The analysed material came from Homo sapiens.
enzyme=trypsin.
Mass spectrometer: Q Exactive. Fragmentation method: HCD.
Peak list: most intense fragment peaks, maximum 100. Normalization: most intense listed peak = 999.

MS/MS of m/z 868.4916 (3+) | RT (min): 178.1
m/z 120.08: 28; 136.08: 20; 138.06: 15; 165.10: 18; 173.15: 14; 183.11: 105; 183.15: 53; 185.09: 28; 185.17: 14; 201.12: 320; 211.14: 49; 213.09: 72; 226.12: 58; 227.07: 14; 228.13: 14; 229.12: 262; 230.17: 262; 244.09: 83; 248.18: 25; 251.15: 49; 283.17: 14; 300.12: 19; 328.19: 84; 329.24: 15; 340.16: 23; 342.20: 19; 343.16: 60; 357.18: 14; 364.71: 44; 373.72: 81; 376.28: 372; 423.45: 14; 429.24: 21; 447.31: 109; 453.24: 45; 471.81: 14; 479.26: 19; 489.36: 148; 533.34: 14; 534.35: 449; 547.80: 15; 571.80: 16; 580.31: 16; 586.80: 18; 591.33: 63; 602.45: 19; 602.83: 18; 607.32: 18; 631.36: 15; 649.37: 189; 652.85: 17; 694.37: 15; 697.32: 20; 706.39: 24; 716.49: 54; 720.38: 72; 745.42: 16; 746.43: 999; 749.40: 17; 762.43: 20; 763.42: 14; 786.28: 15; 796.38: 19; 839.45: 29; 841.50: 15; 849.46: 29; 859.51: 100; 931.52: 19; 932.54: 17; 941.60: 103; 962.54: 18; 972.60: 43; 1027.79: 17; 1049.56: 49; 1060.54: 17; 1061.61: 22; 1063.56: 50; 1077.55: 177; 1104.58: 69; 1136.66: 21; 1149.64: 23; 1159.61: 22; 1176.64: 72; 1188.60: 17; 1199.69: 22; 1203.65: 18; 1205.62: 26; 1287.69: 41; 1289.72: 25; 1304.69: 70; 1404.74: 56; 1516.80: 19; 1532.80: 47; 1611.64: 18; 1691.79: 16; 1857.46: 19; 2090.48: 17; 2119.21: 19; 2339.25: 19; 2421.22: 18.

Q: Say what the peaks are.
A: 183.15 is internal IP-CO, 185.09 is internal PD-CO, 201.12 is a2, 211.14 is internal IP, 213.09 is internal PD, 228.13 is internal QV, 229.12 is b2, 230.17 is whole tag, 244.09 is internal DQ, 251.15 is internal IH, 300.12 is internal PDS, 328.19 is b3, 342.20 is internal LID, 343.16 is internal DQV, 357.18 is internal IDQ, 364.71 is y5-H2O++, 373.72 is y5++, 376.28 is y1, 429.24 is b4, 447.31 is y2, 479.26 is internal HLID, 534.35 is y3, 580.31 is b11-NH3++, 631.36 is y4-H2O, 649.37 is y4, 694.37 is b13-NH3++, 697.32 is b7-NH3, 746.43 is y5, 796.38 is b8-NH3, 841.50 is y6-H2O, 859.51 is y6, 1063.56 is b10, 1159.61 is b11-NH3, 1176.64 is b11, 1289.72 is b12, 1404.74 is b13, 1532.80 is b14

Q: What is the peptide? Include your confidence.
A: DIVTNNGVIHLIDQVLIPDSAK[TMT6plex]
Confidence in the match: 0.99

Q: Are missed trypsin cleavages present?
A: It has none.